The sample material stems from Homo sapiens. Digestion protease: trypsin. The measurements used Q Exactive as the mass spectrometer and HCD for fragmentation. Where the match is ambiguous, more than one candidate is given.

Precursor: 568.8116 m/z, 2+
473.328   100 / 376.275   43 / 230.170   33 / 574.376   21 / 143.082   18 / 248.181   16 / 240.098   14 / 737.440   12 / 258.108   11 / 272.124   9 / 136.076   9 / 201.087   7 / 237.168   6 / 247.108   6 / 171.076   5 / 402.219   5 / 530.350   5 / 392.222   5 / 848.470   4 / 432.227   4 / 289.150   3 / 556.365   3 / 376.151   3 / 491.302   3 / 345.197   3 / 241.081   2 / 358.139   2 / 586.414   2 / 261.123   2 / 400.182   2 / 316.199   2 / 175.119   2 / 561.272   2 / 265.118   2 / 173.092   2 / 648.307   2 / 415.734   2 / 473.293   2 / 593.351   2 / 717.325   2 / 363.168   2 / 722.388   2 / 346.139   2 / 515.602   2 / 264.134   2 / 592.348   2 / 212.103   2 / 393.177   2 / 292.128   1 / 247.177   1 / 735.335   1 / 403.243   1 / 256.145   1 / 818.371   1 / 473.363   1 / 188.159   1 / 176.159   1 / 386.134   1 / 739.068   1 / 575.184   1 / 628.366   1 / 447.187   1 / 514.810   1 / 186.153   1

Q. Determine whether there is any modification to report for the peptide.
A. Yes. Mods: a TMT 6/10/11-plex tag on K8.

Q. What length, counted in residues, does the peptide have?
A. Its length is 8 residues.

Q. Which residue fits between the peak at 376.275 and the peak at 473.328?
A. Observed difference: 97.053. Matching residue: proline (P). Residue mass: 97.053.

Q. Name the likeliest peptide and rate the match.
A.
* AAEQYTPK[TMT6plex], firm, 99%

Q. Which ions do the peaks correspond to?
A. 136.076 [imm. Y] | 143.082 [b(2)] | 173.092 [int(AE-CO)] | 201.087 [int(AE)] | 230.170 [intact tag] | 240.098 [int(EQ-H2O)] | 247.108 [int(YT-H2O)] | 258.108 [int(EQ)] | 264.134 [int(QY-CO)] | 265.118 [int(YT)] | 272.124 [b(3)] | 292.128 [int(QY)] | 376.275 [y(1)] | 393.177 [int(QYT)] | 400.182 [b(4)] | 473.328 [y(2)] | 556.365 [y(3)-H2O] | 574.376 [y(3)] | 737.440 [y(4)] | 848.470 [y(5)-NH3]